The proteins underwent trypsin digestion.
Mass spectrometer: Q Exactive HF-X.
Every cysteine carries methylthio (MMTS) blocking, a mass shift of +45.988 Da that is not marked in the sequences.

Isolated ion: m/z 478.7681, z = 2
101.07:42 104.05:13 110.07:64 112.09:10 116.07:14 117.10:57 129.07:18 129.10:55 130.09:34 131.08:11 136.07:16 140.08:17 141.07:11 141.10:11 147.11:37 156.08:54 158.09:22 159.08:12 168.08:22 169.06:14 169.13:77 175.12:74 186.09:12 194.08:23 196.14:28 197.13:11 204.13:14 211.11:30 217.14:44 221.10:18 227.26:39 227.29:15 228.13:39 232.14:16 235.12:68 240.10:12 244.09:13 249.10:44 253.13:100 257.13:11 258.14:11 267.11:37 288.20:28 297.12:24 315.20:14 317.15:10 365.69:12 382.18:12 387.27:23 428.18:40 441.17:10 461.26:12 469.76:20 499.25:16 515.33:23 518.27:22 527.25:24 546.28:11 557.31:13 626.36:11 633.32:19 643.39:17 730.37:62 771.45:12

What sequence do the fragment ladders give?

With m/z 478.7681 and charge 2+, the precursor has a neutral mass of 955.522 Da.

Take water plus a proton (19.018) as the start and read the y series from the C-terminus:
y1 175.12: +156.10 = R
y2 288.20: +113.08 = L/I
y3 387.27: +99.07 = V
y4 515.33: +128.06 = Q
y5 643.39: +128.06 = Q
y6 771.45: +128.06 = Q
Subtract the last y ion from the whole peptide (MH+): 185.08 = a gap that may be A + N, or G + Q (this step gives no order)

That gives (185.08 Da)QQQVLR; these steps do not settle the rest. Read L as L or I.

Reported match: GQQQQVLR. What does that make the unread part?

- GQ: calculated 185.080, observed 185.08
The whole peptide comes to 955.520 Da, against 955.522 measured.

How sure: very high, 99%
Annotated peaks: Q immonium 101.07; R-NH3 immonium 112.09; a2 158.09; b2-H2O 168.08; b2-NH3 169.06; y1 175.12; b2 186.09; y2 288.20; b3-NH3 297.12; y3 387.27; precursor-H2O²⁺ 469.76; y4 515.33; y5-NH3 626.36; y5 643.39; y6 771.45